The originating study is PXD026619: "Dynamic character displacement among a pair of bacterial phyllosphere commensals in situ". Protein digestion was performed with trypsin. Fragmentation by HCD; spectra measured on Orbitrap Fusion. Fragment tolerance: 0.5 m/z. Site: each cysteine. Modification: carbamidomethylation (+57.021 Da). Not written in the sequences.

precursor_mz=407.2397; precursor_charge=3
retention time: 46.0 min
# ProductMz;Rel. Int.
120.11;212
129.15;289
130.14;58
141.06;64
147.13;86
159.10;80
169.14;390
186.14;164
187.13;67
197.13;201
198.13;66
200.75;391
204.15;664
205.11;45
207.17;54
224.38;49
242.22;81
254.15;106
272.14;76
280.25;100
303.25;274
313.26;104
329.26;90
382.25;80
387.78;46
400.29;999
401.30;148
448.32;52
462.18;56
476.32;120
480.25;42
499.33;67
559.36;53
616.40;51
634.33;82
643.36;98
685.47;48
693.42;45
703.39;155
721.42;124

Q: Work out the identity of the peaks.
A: 400.29 = y4, 204.15 = y2, 200.75 = y4++, 129.15 = y1-H2O, 303.25 = y3, 120.11 = F immonium, 186.14 = y2-H2O, 703.39 = b7-H2O, 401.30 = y4 iso1, 721.42 = b7, 476.32 = b4, 313.26 = y7-H2O++, 643.36 = y7, 329.26 = b3, 147.13 = y1, 634.33 = b6, 242.22 = b2, 382.25 = y4-H2O, 499.33 = y5, 559.36 = b5-H2O, 448.32 = a4, 616.40 = b6-H2O

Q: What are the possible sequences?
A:
- KLSFTGSVPVGK, near certain, 99%

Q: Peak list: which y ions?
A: y1, y2, y3, y4, y5 and y7.

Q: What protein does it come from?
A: NAD-dependent succinate-semialdehyde dehydrogenase (N4G62_06415, A0ABU5LP03, Sphingomonas sanguinis), residues 226 to 237 (not unique: other genes encoding it, 4).

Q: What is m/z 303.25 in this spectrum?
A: m/z 303.25 is assigned as y3, that is, the last 3 residues (VGK), charge 1+.

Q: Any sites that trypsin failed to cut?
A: 1 (after K1).